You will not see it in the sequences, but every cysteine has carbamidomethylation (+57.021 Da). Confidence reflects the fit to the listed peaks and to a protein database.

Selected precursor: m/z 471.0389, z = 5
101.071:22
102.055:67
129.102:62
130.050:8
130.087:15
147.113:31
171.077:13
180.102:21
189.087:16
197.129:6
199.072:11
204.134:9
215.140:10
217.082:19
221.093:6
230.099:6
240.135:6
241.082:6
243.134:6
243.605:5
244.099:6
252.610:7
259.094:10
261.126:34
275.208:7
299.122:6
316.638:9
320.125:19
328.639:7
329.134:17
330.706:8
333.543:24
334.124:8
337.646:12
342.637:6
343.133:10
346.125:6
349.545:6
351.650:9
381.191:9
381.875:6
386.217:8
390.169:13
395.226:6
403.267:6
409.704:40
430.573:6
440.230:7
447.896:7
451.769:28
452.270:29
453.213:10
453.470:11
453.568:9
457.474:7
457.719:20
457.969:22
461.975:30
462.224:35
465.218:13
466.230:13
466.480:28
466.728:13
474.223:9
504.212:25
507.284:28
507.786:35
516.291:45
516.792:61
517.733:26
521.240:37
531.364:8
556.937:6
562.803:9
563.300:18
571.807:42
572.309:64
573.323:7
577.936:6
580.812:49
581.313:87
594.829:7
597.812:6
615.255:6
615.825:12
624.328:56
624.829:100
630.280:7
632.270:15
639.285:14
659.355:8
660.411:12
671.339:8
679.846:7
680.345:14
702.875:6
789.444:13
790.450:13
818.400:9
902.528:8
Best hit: VKKPFKNTMGGESEGGGGKEEGK
Reliability: very likely, 90%
Lower-ranked matches: n/a
Mods: none
Precursor error: -0.3 ppm
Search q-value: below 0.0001
Annotation: 147.113 is y1, 204.134 is y2, 462.224 is y4, 381.191 is y8++, 818.400 is y9, 409.704 is y9++, 474.223 is y10++, 517.733 is y11++, 639.285 is y14++, 594.829 is b11++, 659.355 is b12++, 702.875 is b13++, 129.102 is y1-H2O, 130.087 is y1-NH3, 572.309 is y5-H2O, 465.218 is y10-H2O++, 630.280 is y14-H2O++, 102.055 is E immonium
Probably mixed in: IM[+15.9949]ENQSEELEEKQKK [z=4] - 261.126 is b2, 275.208 is y2, 390.169 is b3, 403.267 is y3, 504.212 is b4, 531.364 is y4, 632.270 is b5, 789.444 is y6, 902.528 is y7

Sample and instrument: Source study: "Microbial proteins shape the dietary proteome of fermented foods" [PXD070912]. Proteins were proteolysed with trypsin. Setup: Orbitrap Exploris 480, HCD.